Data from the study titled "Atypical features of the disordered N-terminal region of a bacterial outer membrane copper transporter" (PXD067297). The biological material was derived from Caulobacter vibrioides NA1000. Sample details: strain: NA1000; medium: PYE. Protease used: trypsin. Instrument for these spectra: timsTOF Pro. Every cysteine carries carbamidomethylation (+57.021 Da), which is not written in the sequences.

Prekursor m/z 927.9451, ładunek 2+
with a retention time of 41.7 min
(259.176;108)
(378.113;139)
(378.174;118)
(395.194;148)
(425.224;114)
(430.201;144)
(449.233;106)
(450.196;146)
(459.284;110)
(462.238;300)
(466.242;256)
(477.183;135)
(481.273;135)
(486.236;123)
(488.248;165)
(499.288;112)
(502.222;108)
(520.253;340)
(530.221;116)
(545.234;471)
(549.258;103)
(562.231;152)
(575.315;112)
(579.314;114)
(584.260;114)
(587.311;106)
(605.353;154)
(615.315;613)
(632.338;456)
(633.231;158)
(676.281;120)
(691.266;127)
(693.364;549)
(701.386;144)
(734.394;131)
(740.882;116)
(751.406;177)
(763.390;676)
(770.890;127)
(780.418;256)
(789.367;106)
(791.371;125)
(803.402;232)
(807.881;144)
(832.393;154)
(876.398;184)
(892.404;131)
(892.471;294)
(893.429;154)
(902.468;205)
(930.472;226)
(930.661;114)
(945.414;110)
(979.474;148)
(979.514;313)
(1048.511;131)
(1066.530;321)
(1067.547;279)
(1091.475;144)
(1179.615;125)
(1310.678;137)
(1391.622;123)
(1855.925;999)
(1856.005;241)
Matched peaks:
ion	m/z
y3-NH3	378.174
y4	466.242
int VMDM	477.183
b5	545.234
y5	579.314
b6	676.281
y6	693.364
b7	789.367
b8	876.398
y8	892.471
b9-H2O	945.414
y9	979.514
y10-H2O	1048.511
y10	1066.530
b10	1091.475
y11	1179.615
y12	1310.678
Matches:
1. AQVMDMLSSQANLAGYR [almost certain]
Modifications: none | Elemental formula: C77H127N23O26S2 | Share of listed intensity explained: 28% | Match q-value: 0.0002 | From protein: NAD(P) transhydrogenase subunit alpha part 1 (CCNA_03414, A0A0H3CC88) | Location: 129-145 | Protein's organism: Caulobacter vibrioides | Measured neutral mass: 1853.876 Da